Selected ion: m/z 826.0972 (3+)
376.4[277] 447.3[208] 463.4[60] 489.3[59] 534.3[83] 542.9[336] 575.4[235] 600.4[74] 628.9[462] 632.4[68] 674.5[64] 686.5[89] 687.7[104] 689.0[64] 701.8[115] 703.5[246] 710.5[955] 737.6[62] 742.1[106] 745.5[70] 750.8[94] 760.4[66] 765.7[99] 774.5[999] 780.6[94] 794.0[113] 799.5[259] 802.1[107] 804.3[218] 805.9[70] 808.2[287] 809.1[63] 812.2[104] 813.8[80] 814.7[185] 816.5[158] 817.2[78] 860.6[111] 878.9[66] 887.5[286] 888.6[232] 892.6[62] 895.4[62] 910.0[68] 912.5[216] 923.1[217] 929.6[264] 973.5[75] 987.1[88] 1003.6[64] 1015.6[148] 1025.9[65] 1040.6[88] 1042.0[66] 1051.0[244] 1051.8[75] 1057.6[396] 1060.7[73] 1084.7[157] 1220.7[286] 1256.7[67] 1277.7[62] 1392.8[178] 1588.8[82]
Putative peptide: NNQFQALLQYGDPVNAQQAK[TMT6plex] (0.99)
Elemental formula: C106[13C]4H171N30[15N]O34 | Calculated monoisotopic mass: 2475.2709 Da | Precursor mass error: -0.5 ppm | Bond coverage: 16 of 19 | Protein match: Polypyrimidine tract-binding protein 2 (PTBP2, Q9UKA9) | Position in protein: 216-235 | Precursor neutral mass: 2475.270 Da
Ions assigned: 376.4 y1, 447.3 y2, 542.9 y8^2, 575.4 y3, 600.4 y9^2, 628.9 y10^2, 632.4 b5, 703.5 y4, 710.5 y11^2, 745.5 b13^2, 765.7 y12-H2O^2, 774.5 y5, 799.5 b7-NH3, 816.5 b7, 887.5 y14^2 or b16^2, 888.6 y6, 912.5 b8-NH3, 923.1 y15^2, 929.6 b8, 987.1 y16^2, 1015.6 b18^2, 1040.6 b9-NH3, 1042.0 b19-H2O^2, 1051.0 b19^2, 1057.6 b9, 1060.7 y17^2, 1084.7 y8, 1220.7 b10, 1256.7 y10, 1277.7 b11, 1392.8 b12, 1588.8 b14

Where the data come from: Species: Homo sapiens. For digestion, trypsin was used. Instrument = Orbitrap Fusion Lumos; fragmentation = CID. The fragment scans are low resolution (about ±0.5 m/z).